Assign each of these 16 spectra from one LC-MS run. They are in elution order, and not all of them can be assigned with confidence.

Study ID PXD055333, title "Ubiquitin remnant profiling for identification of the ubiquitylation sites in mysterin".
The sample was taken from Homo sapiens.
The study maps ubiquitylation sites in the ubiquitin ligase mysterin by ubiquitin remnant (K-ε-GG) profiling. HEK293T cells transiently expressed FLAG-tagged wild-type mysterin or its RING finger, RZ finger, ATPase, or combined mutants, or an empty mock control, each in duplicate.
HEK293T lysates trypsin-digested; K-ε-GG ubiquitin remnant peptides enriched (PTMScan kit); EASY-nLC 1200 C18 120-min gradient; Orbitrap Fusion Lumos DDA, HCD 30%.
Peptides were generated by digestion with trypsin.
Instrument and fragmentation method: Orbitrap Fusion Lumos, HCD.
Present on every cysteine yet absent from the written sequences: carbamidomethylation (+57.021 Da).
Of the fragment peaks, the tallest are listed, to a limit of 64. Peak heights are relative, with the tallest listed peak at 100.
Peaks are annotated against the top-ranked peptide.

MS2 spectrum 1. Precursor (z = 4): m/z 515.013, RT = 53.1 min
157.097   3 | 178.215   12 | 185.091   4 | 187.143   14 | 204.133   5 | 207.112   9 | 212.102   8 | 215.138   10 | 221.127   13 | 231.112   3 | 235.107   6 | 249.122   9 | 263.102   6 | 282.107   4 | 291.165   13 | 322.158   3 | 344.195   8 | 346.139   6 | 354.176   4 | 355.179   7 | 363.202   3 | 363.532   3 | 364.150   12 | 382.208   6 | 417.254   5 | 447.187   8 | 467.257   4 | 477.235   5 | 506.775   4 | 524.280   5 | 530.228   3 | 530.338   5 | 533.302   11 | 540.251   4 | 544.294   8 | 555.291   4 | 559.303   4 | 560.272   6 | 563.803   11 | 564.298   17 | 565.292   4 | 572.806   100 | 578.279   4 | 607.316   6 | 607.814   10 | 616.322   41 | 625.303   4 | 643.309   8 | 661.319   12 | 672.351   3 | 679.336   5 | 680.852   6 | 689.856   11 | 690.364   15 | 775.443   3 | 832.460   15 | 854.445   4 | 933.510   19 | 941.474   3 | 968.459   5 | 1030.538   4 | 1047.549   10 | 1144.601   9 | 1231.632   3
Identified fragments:
y9++ 572.806
y10++ 616.322
y7 933.510
y9-NH3++ 564.298
y6 832.460
y11++ iso1 690.364
a2 187.143
y3 291.165
int TF-CO 221.127
b6-H2O 661.319
int TFD 364.150
y9-H2O++ 563.803
y4 533.302
y11++ 689.856
b2 215.138
y8 1047.549
y10-NH3++ 607.814
y9 1144.601
int FS-CO 207.112
int TF 249.122
int PN 212.102
b3-H2O 344.195
b5-H2O 560.272
int FS 235.107
y9+++ 382.208
y11-H2O++ 680.852
int TFD-H2O 346.139
y10-H2O++ 607.316
int FD 263.102
y8++ 524.280
b4 477.235
y2 204.133
b6 679.336
int SP 185.091
y7++ 467.257
b5 578.279
int PNTGK(gg)K(gg) 854.445
int TF-H2O 231.112
int SP-CO 157.097
y5 775.443
y10 1231.632
ID: LTFDTTFSPNTGK(gg)K(gg)SGK
Estimated probability: 0.90
From protein: Non-selective voltage-gated ion channel VDAC2 (VDAC2, P45880)
Residues: 108-124
Precursor neutral mass: 2056.023 Da

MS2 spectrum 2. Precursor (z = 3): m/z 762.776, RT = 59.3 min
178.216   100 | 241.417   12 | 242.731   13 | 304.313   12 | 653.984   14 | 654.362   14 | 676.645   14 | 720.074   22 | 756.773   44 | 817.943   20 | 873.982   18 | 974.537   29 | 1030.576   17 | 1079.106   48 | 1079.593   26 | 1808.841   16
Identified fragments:
y18++ 1079.106
precursor-NH3+++ 756.773
y14++ 873.982
y17++ 1030.576
y5 654.362
ID: KPLTVLNK(gg)GLENPLPERPR via the M+1 peak
Estimated probability: 0.60
Precursor neutral mass: 2285.306 Da (M+1 peak)

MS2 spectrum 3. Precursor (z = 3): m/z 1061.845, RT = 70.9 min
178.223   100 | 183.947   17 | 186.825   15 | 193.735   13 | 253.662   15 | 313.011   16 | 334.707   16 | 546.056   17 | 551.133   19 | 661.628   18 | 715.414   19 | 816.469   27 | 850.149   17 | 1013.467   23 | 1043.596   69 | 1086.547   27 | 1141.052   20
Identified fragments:
y9 1043.596
y6 816.469
b11 1013.467
y20-NH3++ 1141.052
y5 715.414
ID: QGPSSGNVSAQPEEDEEDLGIGGLTGK(gg)QLR via the M+1 peak
Estimated probability: 0.60
Precursor neutral mass: 3182.513 Da (M+1 peak)

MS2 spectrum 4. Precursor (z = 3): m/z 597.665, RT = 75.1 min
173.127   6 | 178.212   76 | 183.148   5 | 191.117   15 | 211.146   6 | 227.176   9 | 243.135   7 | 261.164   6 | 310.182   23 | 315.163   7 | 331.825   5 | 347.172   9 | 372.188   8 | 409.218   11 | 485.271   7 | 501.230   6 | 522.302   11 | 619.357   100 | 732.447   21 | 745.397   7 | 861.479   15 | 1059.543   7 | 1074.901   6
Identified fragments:
y5 619.357
y5++ 310.182
y6 732.447
y7 861.479
a2 191.117
y4 522.302
y3 409.218
b3 347.172
int EK(gg) 372.188
b8 1059.543
int LEK(gg) 485.271
int LE 243.135
int EK(gg)E 501.230
int LP 211.146
int LP-CO 183.148
ID: FAQVLEK(gg)ELPLYAR
Estimated probability: 0.90
From protein: Long-chain fatty acid transport protein 4 (SLC27A4, Q6P1M0)
Residues: 565-578
Precursor neutral mass: 1789.973 Da

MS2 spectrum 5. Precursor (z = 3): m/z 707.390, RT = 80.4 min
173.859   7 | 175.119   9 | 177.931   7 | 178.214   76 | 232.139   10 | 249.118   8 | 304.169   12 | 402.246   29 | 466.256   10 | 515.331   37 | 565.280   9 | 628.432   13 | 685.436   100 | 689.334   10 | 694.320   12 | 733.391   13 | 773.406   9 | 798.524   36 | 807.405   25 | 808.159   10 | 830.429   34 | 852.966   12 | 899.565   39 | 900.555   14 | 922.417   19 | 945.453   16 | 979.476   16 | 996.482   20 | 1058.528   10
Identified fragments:
y7 685.436
y9 899.565
y5 515.331
y8 798.524
y4 402.246
b7 807.405
b6 694.320
y2 232.139
b5 565.280
y1 175.119
ID: KFMGTELN(deam)GK(gg)TLGILGLGR
Estimated probability: 0.90
From protein: D-3-phosphoglycerate dehydrogenase (PHGDH, O43175)
Residues: 137-155
Precursor neutral mass: 2119.148 Da

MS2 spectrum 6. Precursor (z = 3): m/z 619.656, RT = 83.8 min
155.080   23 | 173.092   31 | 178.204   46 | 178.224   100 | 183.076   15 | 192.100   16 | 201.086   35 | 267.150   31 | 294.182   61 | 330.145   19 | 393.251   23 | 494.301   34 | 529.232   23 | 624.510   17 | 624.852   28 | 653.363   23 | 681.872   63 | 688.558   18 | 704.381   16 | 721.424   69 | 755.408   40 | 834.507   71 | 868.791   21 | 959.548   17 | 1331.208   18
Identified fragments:
y7 834.507
y6 721.424
y12++ 681.872
y2 294.182
y13++ 755.408
b2 201.086
y4 494.301
a2 173.092
y10++ 624.852
y11++ 653.363
y3 393.251
b3-H2O 330.145
b2-H2O 183.076
ID: EAFFGGN(deam)GK(gg)INLTVFK
Estimated probability: 0.90
From protein: Zinc finger CCCH domain-containing protein 7A (ZC3H7A, Q8IWR0)
Residues: 544-559
Precursor neutral mass: 1855.946 Da

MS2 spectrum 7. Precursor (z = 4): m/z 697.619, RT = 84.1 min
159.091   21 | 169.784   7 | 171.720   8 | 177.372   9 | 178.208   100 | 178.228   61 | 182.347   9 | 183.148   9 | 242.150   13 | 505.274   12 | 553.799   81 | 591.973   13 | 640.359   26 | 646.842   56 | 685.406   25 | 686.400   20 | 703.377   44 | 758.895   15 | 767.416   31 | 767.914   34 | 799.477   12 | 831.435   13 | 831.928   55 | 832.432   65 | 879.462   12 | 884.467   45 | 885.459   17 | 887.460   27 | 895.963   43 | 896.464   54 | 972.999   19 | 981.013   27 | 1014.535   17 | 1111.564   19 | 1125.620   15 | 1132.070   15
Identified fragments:
y9++ 553.799
b13-H2O++ 832.432
y10++ 646.842
y13++ 831.928
y14++ iso1 896.464
b7 884.467
y11++ 703.377
y14++ 895.963
y12++ iso1 767.914
y12++ 767.416
y16++ 981.013
y14-NH3++ 887.460
imm W 159.091
b9 1125.620
y12-NH3++ 758.895
int LQ 242.150
y8++ 505.274
ID: AK(gg)VLDWGLQEQLWPHMEALRPR
Estimated probability: 0.90
From protein: Inositol-3-phosphate synthase 1 (ISYNA1, Q9NPH2)
Residues: 154-175
Precursor neutral mass: 2786.447 Da

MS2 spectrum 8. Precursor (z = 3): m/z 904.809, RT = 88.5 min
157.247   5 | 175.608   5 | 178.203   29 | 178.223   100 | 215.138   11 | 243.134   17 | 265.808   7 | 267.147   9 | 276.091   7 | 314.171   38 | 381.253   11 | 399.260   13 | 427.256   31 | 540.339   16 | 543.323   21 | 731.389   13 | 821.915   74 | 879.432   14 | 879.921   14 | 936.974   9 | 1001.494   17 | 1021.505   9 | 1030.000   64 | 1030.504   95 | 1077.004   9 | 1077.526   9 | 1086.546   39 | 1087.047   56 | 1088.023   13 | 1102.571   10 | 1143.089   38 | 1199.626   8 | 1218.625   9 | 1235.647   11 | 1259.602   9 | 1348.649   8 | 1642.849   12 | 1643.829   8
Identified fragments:
y18++ iso1 1030.504
y14++ 821.915
y18++ 1030.000
y19++ iso1 1087.047
y19++ 1086.546
b3 314.171
y20++ 1143.089
b4 427.256
y5 543.323
b2 243.134
y17++ 1001.494
b5 540.339
y15++ 879.432
y7 731.389
a4 399.260
a2 215.138
y9 1102.571
y21++ 1199.626
ID: ELAILLGMLDPAEKDEK(gg)GMPVTAR via the M+1 peak
Estimated probability: 0.65
Close rivals: ELAILLGMLDPAEK(gg)DEKGMPVTAR via the M+1 peak (0.25)
Same sequence; the site is what is uncertain.
From protein: Peroxiredoxin-6 (PRDX6, P30041)
Residues: 109-132
Precursor neutral mass: 2711.405 Da (M+1 peak)

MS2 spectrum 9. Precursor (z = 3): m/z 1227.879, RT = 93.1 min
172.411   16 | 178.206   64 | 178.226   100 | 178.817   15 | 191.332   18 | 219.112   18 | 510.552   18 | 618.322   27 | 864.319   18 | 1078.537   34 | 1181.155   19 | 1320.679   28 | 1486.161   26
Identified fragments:
y9 1078.537
y5 618.322
y25++ 1486.161
b2 219.112
ID: AFVDNYGVAMEMAEK(gg)CCQANAQFAEISENLR via the M+1 peak
Estimated probability: 0.55
Precursor neutral mass: 3680.615 Da (M+1 peak)

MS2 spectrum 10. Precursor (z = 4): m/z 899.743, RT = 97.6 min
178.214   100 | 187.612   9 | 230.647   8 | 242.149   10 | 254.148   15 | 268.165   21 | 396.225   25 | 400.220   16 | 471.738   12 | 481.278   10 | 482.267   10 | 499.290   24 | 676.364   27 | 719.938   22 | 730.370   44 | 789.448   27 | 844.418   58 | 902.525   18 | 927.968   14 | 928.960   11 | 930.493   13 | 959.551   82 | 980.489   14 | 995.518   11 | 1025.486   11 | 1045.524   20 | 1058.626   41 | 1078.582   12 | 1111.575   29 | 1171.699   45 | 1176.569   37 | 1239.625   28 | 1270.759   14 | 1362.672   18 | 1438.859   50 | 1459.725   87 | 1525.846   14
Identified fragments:
y8 959.551
y13 1438.859
y10 1171.699
y9 1058.626
y5 676.364
y6 789.448
b5 499.290
y13++ 719.938
int PAV 268.165
y7 902.525
b4 400.220
b3-H2O 254.148
y11 1270.759
y27+++ 995.518
int IQ 242.149
b5-H2O 481.278
b5-NH3 482.267
ID: GTIQVITQGTSLK(gg)NAGNCLSPAVIVGLLK(gg)EASK
Estimated probability: 0.30
Precursor neutral mass: 3594.943 Da

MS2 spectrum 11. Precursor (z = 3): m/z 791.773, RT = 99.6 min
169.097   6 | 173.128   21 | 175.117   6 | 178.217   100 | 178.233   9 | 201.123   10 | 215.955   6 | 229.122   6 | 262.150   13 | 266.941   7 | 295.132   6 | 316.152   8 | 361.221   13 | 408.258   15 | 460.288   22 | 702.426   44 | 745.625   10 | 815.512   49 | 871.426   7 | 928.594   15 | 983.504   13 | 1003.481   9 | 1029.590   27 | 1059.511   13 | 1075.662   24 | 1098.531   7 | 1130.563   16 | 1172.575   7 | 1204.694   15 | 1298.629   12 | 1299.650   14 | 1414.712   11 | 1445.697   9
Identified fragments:
y6 815.512
y5 702.426
y17++ 1029.590
y8 1075.662
y4 460.288
a2 173.128
y7 928.594
y9 1204.694
y6++ 408.258
y2 262.150
y3 361.221
b12 1298.629
b2 201.123
b13 1445.697
b3 316.152
y1 175.117
ID: SIDPGLKEDTLQ(deam)FLIK(gg)VVSR
Estimated probability: 0.90
From protein: Condensin complex subunit 1 (NCAPD2, Q15021)
Residues: 72-91
Precursor neutral mass: 2372.297 Da

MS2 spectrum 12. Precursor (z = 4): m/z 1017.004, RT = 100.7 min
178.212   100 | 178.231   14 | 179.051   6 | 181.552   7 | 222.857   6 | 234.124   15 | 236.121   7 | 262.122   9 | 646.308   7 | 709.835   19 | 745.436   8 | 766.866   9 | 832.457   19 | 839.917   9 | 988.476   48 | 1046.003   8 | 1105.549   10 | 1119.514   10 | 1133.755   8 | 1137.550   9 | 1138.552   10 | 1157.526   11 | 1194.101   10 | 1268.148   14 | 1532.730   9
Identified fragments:
y16++ 988.476
b12++ 709.835
y7 832.457
a2 234.124
b21++ 1194.101
b9 1119.514
b2 262.122
b14++ 839.917
y19++ 1137.550
y6 745.436
ID: NFSGK(gg)DDIQALDIFLANLPEAK(gg)CSEEVSPM(ox)QLIK
Estimated probability: 0.30
Precursor neutral mass: 4063.987 Da

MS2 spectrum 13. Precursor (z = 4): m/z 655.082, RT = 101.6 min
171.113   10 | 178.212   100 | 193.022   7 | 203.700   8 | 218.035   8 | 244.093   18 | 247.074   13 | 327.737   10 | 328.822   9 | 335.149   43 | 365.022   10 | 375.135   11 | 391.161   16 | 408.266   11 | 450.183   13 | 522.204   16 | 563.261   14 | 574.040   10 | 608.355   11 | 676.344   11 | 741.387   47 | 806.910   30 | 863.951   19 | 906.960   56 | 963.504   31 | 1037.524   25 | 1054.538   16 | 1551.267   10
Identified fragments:
y15++ 906.960
y12++ 741.387
y2 335.149
y16++ 963.504
y13++ 806.910
y9-NH3 1037.524
int DQ 244.093
int DQF 391.161
y9 1054.538
int MDQF 522.204
y4 563.261
int MD 247.074
y3 450.183
y5 676.344
int MDQ 375.135
b2 171.113
ID: GIMDQFISLMGQK(gg)GHALLIDCR
Estimated probability: 0.90
From protein: Galactokinase (GALK1, P51570)
Residues: 183-204
Precursor neutral mass: 2616.299 Da
Specificity: one end was not made by the enzyme

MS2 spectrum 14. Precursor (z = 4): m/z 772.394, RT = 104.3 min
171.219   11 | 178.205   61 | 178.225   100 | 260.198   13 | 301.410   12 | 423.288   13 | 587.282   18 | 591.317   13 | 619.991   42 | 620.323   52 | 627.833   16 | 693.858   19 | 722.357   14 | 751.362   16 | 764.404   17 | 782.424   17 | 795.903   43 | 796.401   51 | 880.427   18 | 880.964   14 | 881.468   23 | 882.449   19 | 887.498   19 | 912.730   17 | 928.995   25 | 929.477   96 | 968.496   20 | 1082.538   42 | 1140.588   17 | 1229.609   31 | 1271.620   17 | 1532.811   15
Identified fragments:
y16++ 929.477
y16+++ iso1 620.323
y13++ iso1 796.401
y13++ 795.903
b9 1082.538
y16+++ 619.991
b10 1229.609
y15++ iso1 881.468
b8 968.496
y11++ 693.858
y7 887.498
int PGIFGN(deam) 587.282
b7-H2O 764.404
b7 782.424
y10-NH3++ 627.833
y12++ 722.357
y15++ 880.964
y2 260.198
ID: EAALHIFWNFPGIFGN(deam)QQQHYLDVIK
Estimated probability: 0.55
Close rivals: EAALHIFWNFPGIFGNQQ(deam)QHYLDVIK (0.10); EAALHIFWNFPGIFGNQQQ(deam)HYLDVIK (0.10); EAALHIFWNFPGIFGNQ(deam)QQHYLDVIK (0.10)
Same sequence; the site is what is uncertain.
From protein: Importin-5 (IPO5, O00410)
Residues: 149-174
Precursor neutral mass: 3085.547 Da

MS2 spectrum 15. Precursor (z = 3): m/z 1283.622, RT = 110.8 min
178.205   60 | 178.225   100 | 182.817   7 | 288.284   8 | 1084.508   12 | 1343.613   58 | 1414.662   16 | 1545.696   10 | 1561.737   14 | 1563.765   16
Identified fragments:
y12 1343.613
b14 1563.765
y13 1414.662
y14 1561.737
ID: MK(gg)IFVGNVDGADTTPEELAALFAPYGTVMSCAVMK via the M+1 peak
Estimated probability: 0.60
Precursor neutral mass: 3847.844 Da (M+1 peak)

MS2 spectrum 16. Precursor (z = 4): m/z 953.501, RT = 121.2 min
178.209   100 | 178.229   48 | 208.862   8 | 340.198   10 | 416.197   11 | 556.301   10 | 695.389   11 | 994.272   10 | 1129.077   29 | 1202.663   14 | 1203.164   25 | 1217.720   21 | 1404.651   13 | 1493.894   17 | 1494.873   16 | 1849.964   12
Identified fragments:
y21++ iso1 1203.164
y10 1217.720
y12 1493.894
y21++ 1202.663
b5 416.197
ID: LGGGMPGLGQGPPTDAPAVDTAEQVYISSLALLK(gg)MLK via the M+1 peak
Estimated probability: 0.50
Close rivals: LGGGMPGLGQGPPTDAPAVDTAEQVYISSLALLKMLK(gg) via the M+1 peak (0.05)
Same sequence; the site is what is uncertain.
Precursor neutral mass: 3809.975 Da (M+1 peak)